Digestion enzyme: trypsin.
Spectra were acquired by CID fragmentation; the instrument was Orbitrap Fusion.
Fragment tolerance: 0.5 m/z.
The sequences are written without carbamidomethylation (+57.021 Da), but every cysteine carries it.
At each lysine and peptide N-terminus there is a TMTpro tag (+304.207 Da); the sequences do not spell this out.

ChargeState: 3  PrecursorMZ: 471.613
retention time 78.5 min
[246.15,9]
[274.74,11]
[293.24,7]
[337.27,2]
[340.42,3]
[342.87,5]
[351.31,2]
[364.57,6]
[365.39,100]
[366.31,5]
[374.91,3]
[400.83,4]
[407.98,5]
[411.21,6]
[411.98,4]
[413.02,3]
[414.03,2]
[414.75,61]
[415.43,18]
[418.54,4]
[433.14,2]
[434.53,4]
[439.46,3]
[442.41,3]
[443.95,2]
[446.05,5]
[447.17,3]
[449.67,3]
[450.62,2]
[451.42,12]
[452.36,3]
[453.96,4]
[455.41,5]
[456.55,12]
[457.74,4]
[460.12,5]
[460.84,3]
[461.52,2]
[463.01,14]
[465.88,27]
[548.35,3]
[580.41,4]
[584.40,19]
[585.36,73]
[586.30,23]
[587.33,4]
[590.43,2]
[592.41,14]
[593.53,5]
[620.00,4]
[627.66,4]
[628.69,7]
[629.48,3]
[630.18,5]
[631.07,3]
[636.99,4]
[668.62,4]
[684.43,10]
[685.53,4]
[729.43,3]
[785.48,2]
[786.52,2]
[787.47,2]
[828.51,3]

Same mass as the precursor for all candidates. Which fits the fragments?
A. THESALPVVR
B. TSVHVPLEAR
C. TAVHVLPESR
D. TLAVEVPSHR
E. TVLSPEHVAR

B fits best. Matches among the b and y ions: 2 for A, 16 for B, 2 for C, 3 for D and 3 for E.

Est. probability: 0.99
Ion assignments: 246.15 is y2; 274.74 is y7^3; 365.39 is b4^2; 414.75 is b5^2; 465.88 is prec-18^3; 584.40 is b8^2; 585.36 is y5; 586.30 is y5 iso1; 592.41 is b3; 593.53 is b3 iso1; 684.43 is y6; 685.53 is y6 iso1; 729.43 is b4; 828.51 is b5